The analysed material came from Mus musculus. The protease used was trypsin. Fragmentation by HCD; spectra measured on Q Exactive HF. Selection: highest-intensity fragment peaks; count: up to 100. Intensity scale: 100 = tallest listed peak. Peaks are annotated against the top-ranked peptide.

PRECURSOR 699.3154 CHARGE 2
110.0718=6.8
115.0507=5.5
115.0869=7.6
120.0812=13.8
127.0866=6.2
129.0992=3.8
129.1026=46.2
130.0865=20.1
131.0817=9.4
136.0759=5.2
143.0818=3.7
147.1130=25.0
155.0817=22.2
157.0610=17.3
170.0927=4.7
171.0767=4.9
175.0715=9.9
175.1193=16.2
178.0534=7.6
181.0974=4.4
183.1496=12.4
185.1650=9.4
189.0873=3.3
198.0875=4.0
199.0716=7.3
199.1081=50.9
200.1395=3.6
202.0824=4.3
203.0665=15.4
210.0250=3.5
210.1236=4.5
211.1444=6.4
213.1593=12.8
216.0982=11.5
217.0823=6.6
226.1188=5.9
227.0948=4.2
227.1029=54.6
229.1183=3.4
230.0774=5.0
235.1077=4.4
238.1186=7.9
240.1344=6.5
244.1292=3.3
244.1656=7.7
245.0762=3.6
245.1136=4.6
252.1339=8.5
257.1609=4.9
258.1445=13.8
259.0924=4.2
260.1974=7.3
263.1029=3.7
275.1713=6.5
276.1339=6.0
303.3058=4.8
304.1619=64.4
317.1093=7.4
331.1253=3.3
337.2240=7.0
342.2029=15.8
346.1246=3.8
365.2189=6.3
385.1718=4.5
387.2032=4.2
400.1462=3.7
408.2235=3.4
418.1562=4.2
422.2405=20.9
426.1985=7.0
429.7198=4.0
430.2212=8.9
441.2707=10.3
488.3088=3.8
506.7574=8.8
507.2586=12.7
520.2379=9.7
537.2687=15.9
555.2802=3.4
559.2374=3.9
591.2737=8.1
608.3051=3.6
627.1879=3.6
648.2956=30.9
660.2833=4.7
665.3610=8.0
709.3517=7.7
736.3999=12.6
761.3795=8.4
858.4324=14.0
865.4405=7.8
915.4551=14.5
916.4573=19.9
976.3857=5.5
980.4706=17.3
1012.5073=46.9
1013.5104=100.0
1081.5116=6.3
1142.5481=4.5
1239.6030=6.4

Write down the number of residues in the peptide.
A total of 12 residues.

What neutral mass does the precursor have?
1396.616 Da, the result of (m/z minus 1.00728) times 2.

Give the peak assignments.
147.11,y1
275.17,y2
422.24,y3
537.27,y4
665.36,y5
736.40,y6
865.44,y7
980.47,y8
1081.51,y9
203.07,b2
317.11,b3
418.16,b4
976.39,b9
129.10,y1-18
130.09,y1-17
257.16,y2-18
258.14,y2-17
520.24,y4-17
400.15,b4-18
175.07,a2
120.08,imm. F

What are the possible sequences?
SDNTDEAKDFQK (confidence 0.99)

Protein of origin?
Tetraspanin-8 (Tspan8, Q8R3G9), residues 129 to 140.

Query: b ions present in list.
b2, b3, b4 and b9.

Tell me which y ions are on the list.
y1, y2, y3, y4, y5, y6, y7, y8 and y9.